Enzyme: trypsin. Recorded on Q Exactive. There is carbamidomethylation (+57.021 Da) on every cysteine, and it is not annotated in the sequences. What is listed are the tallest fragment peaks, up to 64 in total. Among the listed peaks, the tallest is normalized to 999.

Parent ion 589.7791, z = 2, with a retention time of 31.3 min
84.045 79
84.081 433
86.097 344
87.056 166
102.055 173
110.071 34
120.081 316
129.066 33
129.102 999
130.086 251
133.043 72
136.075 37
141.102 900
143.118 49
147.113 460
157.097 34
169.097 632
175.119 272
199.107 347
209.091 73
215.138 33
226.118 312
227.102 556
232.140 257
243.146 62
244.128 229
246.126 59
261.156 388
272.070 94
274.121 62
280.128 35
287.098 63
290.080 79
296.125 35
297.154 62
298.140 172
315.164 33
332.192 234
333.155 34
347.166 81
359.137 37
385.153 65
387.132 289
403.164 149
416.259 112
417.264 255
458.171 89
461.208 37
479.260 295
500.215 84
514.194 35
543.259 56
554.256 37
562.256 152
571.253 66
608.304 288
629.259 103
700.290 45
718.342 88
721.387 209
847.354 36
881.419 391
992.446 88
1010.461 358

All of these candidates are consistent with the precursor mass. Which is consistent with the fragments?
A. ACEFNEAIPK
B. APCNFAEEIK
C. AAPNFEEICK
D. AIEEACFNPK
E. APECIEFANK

E, i.e. APECIEFANK. How many b and y ions does each candidate match? 2 for A, 4 for B, 2 for C, 3 for D and 14 for E.

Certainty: 99%
Peak annotations: immonium E-H2O 84.045, immonium K-NH3 84.081, immonium L/I 86.097, immonium N 87.056, immonium E 102.055, immonium F 120.081, y1-H2O 129.102, y1-NH3 130.086, immonium C(cam) 133.043, a2 141.102, y1 147.113, b2 169.097, int(PE-CO) 199.107, int(PE-H2O) 209.091, int(PE) 227.102, y2-H2O 243.146, y2-NH3 244.128, int(CI-CO) 246.126, y2 261.156, int(EC-H2O) 272.070, int(CI) 274.121, b3-H2O 280.128, int(EC) 290.080, b3 298.140, y3-NH3 315.164, y3 332.192, int(FAN) 333.155, int(ECI-H2O) 385.153, int(PEC) 387.132, int(ECI) 403.164, b4 458.171, y4 479.260, int(PECI) 500.215, a5 543.259, y9++ 554.256, b5 571.253, y5 608.304, int(PECIE) 629.259, b6 700.290, y6 721.387, y7 881.419, y8-H2O 992.446, y8 1010.461